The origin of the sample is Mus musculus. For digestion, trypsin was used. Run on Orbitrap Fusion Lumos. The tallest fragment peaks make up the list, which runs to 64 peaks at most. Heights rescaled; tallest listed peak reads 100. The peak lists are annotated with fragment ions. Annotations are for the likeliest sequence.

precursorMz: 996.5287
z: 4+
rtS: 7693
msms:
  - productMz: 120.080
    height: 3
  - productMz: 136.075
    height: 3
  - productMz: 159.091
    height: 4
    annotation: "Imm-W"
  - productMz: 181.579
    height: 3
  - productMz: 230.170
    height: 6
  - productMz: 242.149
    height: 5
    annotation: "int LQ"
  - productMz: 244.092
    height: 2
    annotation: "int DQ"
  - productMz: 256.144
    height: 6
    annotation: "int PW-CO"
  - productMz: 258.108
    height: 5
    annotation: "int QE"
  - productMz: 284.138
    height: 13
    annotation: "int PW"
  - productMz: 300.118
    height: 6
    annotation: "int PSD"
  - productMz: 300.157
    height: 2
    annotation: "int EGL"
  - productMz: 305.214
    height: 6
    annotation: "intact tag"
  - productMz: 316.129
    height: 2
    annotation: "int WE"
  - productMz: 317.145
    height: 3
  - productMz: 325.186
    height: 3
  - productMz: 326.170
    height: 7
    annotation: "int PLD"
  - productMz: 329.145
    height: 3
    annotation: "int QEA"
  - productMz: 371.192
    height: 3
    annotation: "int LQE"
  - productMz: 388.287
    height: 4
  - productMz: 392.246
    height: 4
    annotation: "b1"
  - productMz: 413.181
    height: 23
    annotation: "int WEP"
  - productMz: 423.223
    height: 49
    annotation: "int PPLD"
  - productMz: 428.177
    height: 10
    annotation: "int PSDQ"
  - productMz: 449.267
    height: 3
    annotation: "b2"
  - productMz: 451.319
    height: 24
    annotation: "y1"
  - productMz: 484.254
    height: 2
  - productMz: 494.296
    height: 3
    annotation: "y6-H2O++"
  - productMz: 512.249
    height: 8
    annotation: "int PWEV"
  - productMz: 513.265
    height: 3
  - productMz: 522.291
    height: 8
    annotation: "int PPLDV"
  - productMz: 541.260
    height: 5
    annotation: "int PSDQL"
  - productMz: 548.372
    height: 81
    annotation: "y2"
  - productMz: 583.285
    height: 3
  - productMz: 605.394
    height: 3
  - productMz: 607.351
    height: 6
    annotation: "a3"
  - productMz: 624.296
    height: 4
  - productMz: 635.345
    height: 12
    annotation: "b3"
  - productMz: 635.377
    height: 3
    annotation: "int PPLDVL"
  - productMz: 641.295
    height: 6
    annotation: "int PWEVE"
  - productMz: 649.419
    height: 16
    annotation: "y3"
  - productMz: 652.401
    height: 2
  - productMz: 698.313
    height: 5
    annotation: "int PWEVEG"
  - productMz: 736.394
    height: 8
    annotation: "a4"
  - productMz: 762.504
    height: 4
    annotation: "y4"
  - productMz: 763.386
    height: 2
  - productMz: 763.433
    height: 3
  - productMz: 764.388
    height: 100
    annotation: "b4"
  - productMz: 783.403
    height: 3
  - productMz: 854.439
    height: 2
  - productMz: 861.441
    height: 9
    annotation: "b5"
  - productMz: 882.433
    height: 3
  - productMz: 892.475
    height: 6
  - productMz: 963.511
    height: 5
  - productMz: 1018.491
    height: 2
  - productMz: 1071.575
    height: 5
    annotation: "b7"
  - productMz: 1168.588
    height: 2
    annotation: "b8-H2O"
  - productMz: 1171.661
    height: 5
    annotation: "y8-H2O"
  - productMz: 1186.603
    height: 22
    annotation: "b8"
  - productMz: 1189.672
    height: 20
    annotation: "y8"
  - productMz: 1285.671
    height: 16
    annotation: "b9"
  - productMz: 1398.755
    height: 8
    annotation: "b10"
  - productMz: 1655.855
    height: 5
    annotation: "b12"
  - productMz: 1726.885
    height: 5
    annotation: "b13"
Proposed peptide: (+304.21)-SGWEPPLDVLQEAPWEVEGLASVPSDQLTPK(+304.21) (near certain, 99%)
Theoretical neutral mass: 3982.0861 Da
Intensity explained: 89%
Bonds covered: 16 of 30
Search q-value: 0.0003